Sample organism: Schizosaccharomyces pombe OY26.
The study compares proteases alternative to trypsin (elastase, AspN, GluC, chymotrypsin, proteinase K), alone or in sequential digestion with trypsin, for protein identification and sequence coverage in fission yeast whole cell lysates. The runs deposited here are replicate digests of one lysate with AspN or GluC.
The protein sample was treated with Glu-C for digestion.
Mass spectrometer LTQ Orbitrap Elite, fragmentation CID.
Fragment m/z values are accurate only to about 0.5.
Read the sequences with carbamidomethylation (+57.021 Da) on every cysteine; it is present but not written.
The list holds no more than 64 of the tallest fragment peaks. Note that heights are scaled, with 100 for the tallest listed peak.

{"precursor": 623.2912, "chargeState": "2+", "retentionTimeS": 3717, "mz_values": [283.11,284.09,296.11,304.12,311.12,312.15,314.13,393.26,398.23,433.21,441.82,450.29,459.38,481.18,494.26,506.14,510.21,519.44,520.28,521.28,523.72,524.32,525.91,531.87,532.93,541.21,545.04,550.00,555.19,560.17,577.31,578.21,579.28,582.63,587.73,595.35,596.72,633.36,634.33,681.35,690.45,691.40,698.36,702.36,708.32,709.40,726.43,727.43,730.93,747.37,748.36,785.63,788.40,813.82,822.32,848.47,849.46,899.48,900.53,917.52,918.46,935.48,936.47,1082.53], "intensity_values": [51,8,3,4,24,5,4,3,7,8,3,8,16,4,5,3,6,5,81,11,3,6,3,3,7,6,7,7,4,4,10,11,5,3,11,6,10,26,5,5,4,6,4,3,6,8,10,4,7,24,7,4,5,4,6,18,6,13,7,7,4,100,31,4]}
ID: YFSTNISERE (prob. 0.99)
PTMs: none | Molecular formula: C54H80N14O20 | Precursor error: +0.4 ppm | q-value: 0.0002 | Protein's organism: Schizosaccharomyces pombe | Order not shown by the fragments: R9-E10
What each peak is:
| m/z | ion |
|---|---|
| 935.48 | y8 |
| 520.28 | y4 |
| 283.11 | a2 |
| 936.47 | y8 iso1 |
| 633.36 | y5 |
| 747.37 | y6 |
| 311.12 | b2 |
| 848.47 | y7 |
| 459.38 | y8-H2O²⁺ |
| 521.28 | y4 iso1 |
| 726.43 | b6 |
| 709.40 | b6-NH3 |
| 433.21 | y3 |
| 398.23 | b3 |
| 917.52 | y8-H2O |
| 748.36 | y6 iso1 |
| 708.32 | b6-H2O |
| 849.46 | y7 iso1 |
| 595.35 | b5-H2O |
| 634.33 | y5 iso1 |
| 304.12 | y2 |
| 1082.53 | y9 |
| 727.43 | b6 iso1 |
| 481.18 | b4-H2O |
| 698.36 | a6 |